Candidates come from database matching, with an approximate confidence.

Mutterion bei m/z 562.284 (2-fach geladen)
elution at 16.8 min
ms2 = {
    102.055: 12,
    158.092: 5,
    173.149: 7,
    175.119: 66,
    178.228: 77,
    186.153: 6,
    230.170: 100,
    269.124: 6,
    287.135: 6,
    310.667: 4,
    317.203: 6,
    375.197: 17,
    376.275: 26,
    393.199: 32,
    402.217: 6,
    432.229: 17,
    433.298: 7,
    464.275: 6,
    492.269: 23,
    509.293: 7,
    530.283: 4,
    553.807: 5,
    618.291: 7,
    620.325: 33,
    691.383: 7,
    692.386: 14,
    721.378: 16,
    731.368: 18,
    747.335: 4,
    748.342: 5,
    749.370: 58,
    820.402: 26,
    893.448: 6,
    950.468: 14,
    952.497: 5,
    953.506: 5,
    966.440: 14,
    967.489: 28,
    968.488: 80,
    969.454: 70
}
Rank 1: [TMT6plex]-M[Dioxidation]VQEAER
P(correct): 0.90
Formula: C42[13C]4H79N12[15N]O17S | Calculated mass: 1122.5542 Da | Share of listed intensity explained: 49% | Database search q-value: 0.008 | Measured neutral mass: 1122.553 Da
Interpreted peaks:
102.06  imm E
158.09  y1-17
175.12  y1
230.17  cleaved tag
287.14  y2-17
375.20  y3
393.20  b1
464.28  a2
492.27  b2
620.33  b3
721.38  a4
731.37  y6
749.37  b4
820.40  b5

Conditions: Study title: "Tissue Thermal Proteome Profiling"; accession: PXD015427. organism=Rattus norvegicus. Proteolysis: trypsin. For these measurements the instrument was Q Exactive and fragmentation was done by HCD.